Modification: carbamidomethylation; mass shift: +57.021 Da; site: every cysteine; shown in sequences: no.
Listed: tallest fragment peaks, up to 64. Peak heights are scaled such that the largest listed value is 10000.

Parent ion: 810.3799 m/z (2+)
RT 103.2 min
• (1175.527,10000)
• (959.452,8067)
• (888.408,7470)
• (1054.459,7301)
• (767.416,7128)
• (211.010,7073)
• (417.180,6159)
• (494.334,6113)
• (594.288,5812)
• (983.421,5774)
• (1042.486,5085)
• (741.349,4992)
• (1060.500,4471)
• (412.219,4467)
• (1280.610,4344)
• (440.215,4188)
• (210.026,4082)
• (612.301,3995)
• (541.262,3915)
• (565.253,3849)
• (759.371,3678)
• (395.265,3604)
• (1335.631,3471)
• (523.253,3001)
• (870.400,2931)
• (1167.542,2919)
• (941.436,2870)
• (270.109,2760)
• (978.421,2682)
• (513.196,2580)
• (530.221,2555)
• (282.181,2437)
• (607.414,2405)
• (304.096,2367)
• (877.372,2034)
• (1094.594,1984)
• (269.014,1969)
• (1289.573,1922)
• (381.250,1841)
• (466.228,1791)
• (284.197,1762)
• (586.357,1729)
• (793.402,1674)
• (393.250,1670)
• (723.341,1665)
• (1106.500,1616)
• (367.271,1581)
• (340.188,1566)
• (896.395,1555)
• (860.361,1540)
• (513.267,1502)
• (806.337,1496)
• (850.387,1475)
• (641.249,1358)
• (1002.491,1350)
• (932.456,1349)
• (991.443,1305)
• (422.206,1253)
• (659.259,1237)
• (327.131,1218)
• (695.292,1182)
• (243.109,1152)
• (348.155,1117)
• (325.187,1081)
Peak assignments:
270.109 → b(3)
327.131 → b(4)
348.155 → internal AFE
412.219 → a(5)
422.206 → b(5)-H2O
440.215 → b(5)
513.267 → a(6)
523.253 → b(6)-H2O
541.262 → b(6)
594.288 → b(7)-H2O
612.301 → b(7)
741.349 → b(8)-H2O
759.371 → b(8)
870.400 → b(9)-H2O
888.408 → b(9)
941.436 → b(10)-H2O
959.452 → b(10)
991.443 → y(9)-NH3
1042.486 → b(11)-H2O
1060.500 → b(11)
1175.527 → b(12)
1289.573 → b(13)
Candidates, best first:
* GPDGLTAFEATDNQAI - 99%
Modifications: none; Molecular formula: C69H106N18O27; Precursor error: -1.4 ppm; Share of listed intensity explained: 43%; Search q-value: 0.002; Protein's organism: Homo sapiens; Order not fixed by the main ion series: G1-D3, Q14-I16

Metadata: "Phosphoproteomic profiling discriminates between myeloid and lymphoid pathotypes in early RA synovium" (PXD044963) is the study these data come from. Sample: Homo sapiens. Conditions of this sample: material: synovial tissue biopsy; clinical group: rheumatoid arthritis, lymphoid pathotype; treatment: none (treatment-naive); extract: total proteome. Protease used: trypsin. Measured on Q Exactive.